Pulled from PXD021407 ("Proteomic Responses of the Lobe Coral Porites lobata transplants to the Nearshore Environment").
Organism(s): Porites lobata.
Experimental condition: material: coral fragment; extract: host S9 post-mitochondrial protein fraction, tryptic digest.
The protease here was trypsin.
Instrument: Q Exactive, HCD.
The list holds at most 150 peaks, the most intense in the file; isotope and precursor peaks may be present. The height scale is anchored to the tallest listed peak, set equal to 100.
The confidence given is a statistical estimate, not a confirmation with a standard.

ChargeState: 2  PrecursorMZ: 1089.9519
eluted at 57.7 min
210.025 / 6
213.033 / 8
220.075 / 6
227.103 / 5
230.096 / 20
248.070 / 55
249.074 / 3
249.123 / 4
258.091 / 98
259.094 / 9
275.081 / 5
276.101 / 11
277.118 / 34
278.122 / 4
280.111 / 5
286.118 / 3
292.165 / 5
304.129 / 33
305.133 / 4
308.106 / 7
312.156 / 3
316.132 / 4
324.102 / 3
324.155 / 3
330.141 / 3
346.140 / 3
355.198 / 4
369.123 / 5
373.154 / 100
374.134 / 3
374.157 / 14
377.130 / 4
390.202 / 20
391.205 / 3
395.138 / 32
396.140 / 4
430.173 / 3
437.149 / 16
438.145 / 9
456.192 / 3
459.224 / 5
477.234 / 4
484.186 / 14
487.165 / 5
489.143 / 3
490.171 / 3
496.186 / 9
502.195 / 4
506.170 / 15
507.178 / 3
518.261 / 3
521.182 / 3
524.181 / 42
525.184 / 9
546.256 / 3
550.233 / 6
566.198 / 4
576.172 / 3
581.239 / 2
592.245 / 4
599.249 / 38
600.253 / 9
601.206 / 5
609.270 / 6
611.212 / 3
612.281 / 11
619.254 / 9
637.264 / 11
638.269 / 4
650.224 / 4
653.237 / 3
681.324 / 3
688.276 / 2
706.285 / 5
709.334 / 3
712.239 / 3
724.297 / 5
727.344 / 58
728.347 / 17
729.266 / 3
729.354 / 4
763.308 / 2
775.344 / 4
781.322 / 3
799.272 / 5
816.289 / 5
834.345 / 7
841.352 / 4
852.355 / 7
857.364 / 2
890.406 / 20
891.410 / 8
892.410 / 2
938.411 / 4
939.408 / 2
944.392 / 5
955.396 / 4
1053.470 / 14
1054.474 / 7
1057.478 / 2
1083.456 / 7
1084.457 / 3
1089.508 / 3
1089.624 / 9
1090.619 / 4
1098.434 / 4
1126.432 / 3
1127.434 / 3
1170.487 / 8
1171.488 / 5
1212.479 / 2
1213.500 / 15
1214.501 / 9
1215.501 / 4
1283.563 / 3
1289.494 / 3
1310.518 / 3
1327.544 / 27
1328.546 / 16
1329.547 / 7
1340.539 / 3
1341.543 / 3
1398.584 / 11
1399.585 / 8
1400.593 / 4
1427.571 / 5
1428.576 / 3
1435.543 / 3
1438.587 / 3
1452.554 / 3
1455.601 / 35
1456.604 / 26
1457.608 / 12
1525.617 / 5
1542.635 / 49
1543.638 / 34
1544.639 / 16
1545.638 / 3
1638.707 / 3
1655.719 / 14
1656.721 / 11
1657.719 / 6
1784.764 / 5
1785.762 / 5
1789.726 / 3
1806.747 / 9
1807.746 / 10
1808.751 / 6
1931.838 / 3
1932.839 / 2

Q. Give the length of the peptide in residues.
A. It contains 18 residues.

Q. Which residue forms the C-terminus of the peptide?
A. The residue is proline (P).

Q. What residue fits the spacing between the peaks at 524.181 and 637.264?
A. Delta = 113.083; match: leucine or isoleucine (L/I) (residue mass 113.084).

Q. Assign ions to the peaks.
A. 276.101 (y2+ +C[Carbamidomethyl]P) | 373.154 (y3+ +P) | 502.195 (y4+ +E) | 599.249 (y5+ +P) | 727.344 (y6+ +K) | 890.406 (y7+ +Y) | 1053.470 (y8+ +Y) | 1213.500 (y9+ +C[Carbamidomethyl]) | 1327.544 (y10+ +N) | 1398.584 (y11+ +A) | 1455.601 (y12+ +G) | 1542.635 (y13+ +S) | 1655.719 (y14+ +L) | 1784.764 (y15+ +E) | 1931.838 (y16+ +F) | 248.070 (b2+ +SC[Carbamidomethyl]) | 395.138 (b3+ +F) | 524.181 (b4+ +E) | 637.264 (b5+ +L) | 724.297 (b6+ +S) | 781.322 (b7+ +G) | 852.355 (b8+ +A) | 1126.432 (b10+ +NC[Carbamidomethyl]) | 1289.494 (b11+ +Y) | 1452.554 (b12+ +Y) | 1806.747 (b15+ +KPE) | 258.091 (y2-H2O+) | 484.186 (y4-H2O+) | 581.239 (y5-H2O+) | 709.334 (y6-H2O+) | 1310.518 (y10-NH3+) | 1438.587 (y12-NH3+) | 1525.617 (y13-NH3+) | 377.130 (b3-H2O+) | 506.170 (b4-H2O+) | 619.254 (b5-H2O+) | 706.285 (b6-H2O+) | 763.308 (b7-H2O+) | 834.345 (b8-H2O+) | 1789.726 (b15-NH3+) | 220.075 (a2+) | 496.186 (a4+) | 609.270 (a5+) | 1098.434 (a10+) | 227.103 (PE internal) | 249.123 (FE-CO internal) | 275.081 (NC[Carbamidomethyl] internal) | 277.118 (FE internal) | 280.111 (C[Carbamidomethyl]F-CO internal) | 292.165 (YK internal) | 308.106 (C[Carbamidomethyl]F internal) | 324.102 (C[Carbamidomethyl]Y internal) | 324.155 (PEP internal) | 330.141 (SGAN internal) | 355.198 (KPE internal) | 390.202 (FEL internal) | 437.149 (C[Carbamidomethyl]FE internal) | 438.145 (NC[Carbamidomethyl]Y internal) | 477.234 (FELS internal) | 487.165 (C[Carbamidomethyl]YY internal) | 518.261 (YKPE internal) | 550.233 (C[Carbamidomethyl]FEL internal) | 601.206 (NC[Carbamidomethyl]YY internal) | 249.074 (b2+ iso1) | 259.094 (y2-H2O+ iso1) | 278.122 (FE internal iso1) | 374.157 (y3+ iso1) | 391.205 (FEL internal iso1) | 396.140 (b3+ iso1) | 507.178 (b4-H2O+ iso1) | 525.184 (b4+ iso1) | 600.253 (y5+ iso1) | 638.269 (b5+ iso1) | 728.347 (y6+ iso1) | 729.354 (y6+ iso2) | 891.410 (y7+ iso1) | 892.410 (y7+ iso2) | 1054.474 (y8+ iso1) | 1127.434 (b10+ iso1) | 1214.501 (y9+ iso1) | 1215.501 (y9+ iso2) | 1328.546 (y10+ iso1) | 1329.547 (y10+ iso2) | 1399.585 (y11+ iso1) | 1400.593 (y11+ iso2) | 1456.604 (y12+ iso1) | 1457.608 (y12+ iso2) | 1543.638 (y13+ iso1) | 1544.639 (y13+ iso2) | 1545.638 (y13+ iso3) | 1656.721 (y14+ iso1) | 1657.719 (y14+ iso2) | 1785.762 (y15+ iso1) | 1807.746 (b15+ iso1) | 1808.751 (b15+ iso2) | 1932.839 (y16+ iso1)

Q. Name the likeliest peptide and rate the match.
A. SC[Carbamidomethyl]FELSGANC[Carbamidomethyl]YYKPEPC[Carbamidomethyl]P - confident